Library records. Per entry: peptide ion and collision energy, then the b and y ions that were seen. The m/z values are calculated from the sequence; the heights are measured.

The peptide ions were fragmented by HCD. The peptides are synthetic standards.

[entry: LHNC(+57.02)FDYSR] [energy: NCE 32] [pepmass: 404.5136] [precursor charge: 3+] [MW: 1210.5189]
  peak_mz    Height       ion
 175.1190       370        y1
 213.1108        20      y3²⁺
 251.1503       610        b2
 262.1510       430        y2
 365.1932       350        b3
 425.2143      1000        y3
 525.2238       360        b4
 540.2413       780        y4
 687.3097        60        y5
 787.3192        30        b6
1037.4146        20        b8

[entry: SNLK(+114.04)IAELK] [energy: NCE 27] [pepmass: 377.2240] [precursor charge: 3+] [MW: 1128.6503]
  peak_mz    Height       ion
 147.1128       420        y1
 202.0822       690        b2
 230.6419        50      y4²⁺
 260.1969       660        y2
 279.1557        90      b4²⁺
 315.1663       260        b3
 389.2395       230        y3
 408.2529       100      y6²⁺
 460.2766      1000        y4
 464.7949       150      y7²⁺
 557.3042       170        b4
 573.3607       780        y5
 815.4985       100        y6

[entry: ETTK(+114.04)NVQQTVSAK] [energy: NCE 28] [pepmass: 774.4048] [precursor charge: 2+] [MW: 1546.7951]
  peak_mz    Height       ion
 147.1128       150        y1
 218.1499       130        y2
 305.1819       720        y3
 404.2504       250        y4
 505.2980       340        y5
 574.2831        80        b4
 608.8359       260     y10²⁺
 633.3566       260        y6
 659.3597       750     y11²⁺
 709.8835       200     y12²⁺
 761.4152       750        y7
 787.3945       190        b6
 860.4836       450        y8
 974.5266      1000        y9
1216.6644       130       y10

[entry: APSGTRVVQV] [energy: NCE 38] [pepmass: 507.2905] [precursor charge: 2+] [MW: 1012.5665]
  peak_mz    Height       ion
 118.0863        60        y1
 169.0972       140        b2
 246.1448        40        y2
 256.1292        20        b3
 471.7720        60      y9²⁺
 570.2994        60        b6
 701.4304        50        y6
 758.4519       270        y7
 768.4363        90        b8
 845.4839      1000        y8
 896.4948        40        b9
 942.5367       100        y9

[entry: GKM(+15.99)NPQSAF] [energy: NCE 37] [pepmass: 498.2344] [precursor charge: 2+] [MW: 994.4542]
  peak_mz    Height       ion
 166.0863      1000        y1
 186.1237       130        b2
 237.1234       190        y2
 272.6310        40      b5²⁺
 324.1554        20        y3
 333.1591        50        b3
 336.6603        20      b6²⁺
 380.1763        30      b7²⁺
 447.2020       200        b4
 452.2140        10        y4
 544.2548        50        b5
 549.2667        70        y5
 672.3134        90        b6
 759.3454        70        b7
 830.3825        40        b8